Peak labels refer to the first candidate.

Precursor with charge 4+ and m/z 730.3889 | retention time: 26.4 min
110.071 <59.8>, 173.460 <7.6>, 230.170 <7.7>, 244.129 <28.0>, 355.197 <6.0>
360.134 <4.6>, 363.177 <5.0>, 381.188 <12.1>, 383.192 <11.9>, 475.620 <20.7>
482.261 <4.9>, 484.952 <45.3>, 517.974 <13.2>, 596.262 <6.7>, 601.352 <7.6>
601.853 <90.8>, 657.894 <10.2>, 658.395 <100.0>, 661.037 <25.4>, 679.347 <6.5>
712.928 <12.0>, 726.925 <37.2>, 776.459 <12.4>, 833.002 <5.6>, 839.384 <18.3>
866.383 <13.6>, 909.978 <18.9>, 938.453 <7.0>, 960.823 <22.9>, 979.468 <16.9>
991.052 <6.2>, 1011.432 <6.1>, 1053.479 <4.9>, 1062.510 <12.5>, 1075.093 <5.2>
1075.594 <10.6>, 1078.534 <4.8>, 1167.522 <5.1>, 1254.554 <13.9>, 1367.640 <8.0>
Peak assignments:
658.395: b7++
601.853: b6++
110.071: imm H
484.952: b8+++
726.925: b8++
244.129: y2
661.037: b13+++
839.384: y7
1254.554: y11
517.974: b9+++
776.459: b9++
381.188: y3
1367.640: y12
230.170: intact tag
938.453: y8
679.347: y6
991.052: b13++
833.002: b10++
1167.522: y10
363.177: y3-H2O
1053.479: y9
360.134: int C[+57.0215]AQ
Best match: [+229.1629]-K[+229.1629]LQC[+57.0215]VDLHVISNDVC[+57.0215]AQVHPQ 99%
Error: -1.5 ppm
Matched intensity: 72%
Bonds covered: 12 of 20
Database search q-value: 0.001
Cleavage: one end was not made by the enzyme
Order not fixed by the main ion series: K1-D6, A16-V18, P20-Q21

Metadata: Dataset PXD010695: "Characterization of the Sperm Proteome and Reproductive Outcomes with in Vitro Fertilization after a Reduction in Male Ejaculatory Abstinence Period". Organism of origin: Homo sapiens. Peptides were generated by digestion with trypsin. Instrument: Orbitrap Fusion; fragmentation: HCD.